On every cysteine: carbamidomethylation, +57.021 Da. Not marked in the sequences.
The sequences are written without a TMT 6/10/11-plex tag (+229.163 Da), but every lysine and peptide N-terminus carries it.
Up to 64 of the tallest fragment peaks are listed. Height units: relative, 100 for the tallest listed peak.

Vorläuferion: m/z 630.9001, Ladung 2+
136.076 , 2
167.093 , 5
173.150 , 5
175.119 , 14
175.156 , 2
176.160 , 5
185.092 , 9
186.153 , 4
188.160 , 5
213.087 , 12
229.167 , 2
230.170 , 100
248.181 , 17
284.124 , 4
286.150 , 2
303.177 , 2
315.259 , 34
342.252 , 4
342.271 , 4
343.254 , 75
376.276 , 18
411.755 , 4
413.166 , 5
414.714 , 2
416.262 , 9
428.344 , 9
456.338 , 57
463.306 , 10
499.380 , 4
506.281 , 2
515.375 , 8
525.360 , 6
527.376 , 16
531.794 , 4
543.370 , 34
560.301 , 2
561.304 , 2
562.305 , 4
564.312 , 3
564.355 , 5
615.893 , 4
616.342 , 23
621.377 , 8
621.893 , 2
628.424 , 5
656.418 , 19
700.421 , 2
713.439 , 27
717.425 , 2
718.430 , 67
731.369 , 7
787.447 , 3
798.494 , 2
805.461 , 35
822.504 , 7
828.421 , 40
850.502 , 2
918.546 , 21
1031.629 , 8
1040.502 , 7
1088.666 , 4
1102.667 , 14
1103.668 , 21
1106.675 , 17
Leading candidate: LLSPGTSK, 99%
Modified residues: only the fixed ones | Molecular formula: C51[13C]8H103N11[15N]2O16 | Monoisotopic mass: 1259.7855 Da | Precursor mass error: +0.1 ppm | Bond coverage: 7 of 7 | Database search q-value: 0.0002 | Protein's organism: Homo sapiens | Observed mass: 1259.786 Da
What each peak is:
m/z 230.17: tag ion
m/z 343.25: b1
m/z 718.43: y5
m/z 456.34: b2
m/z 805.46: y6
m/z 315.26: a1
m/z 543.37: b3
m/z 918.55: y7
m/z 376.28: y1
m/z 463.31: y2
m/z 428.34: a2
m/z 185.09: int. SP
m/z 515.38: a3
m/z 621.38: y4
m/z 525.36: b3-H2O
m/z 564.36: y3
m/z 787.45: y6-H2O
m/z 798.49: b6
m/z 621.89: precursor-H2O^2+
m/z 700.42: y5-H2O
Looks chimeric with: LLAEGHPDPDAELQR (3+), giving y1 175.12, y2 303.18, y3 416.26, b3 527.38, y5 616.34, b4 656.42, b5 713.44, y6 731.37, y7 828.42, b6 850.50, y9 1040.50

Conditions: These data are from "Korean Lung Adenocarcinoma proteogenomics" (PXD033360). The sample was taken from Homo sapiens. Recorded for this sample: material: lung tissue; clinical group: never-smoker lung adenocarcinoma without EGFR or ALK alteration; extract: tryptic peptides, high-pH reversed-phase fraction, global proteome; fraction: 24. The protein sample was treated with trypsin for digestion. MS/MS on Q Exactive, fragmentation by HCD.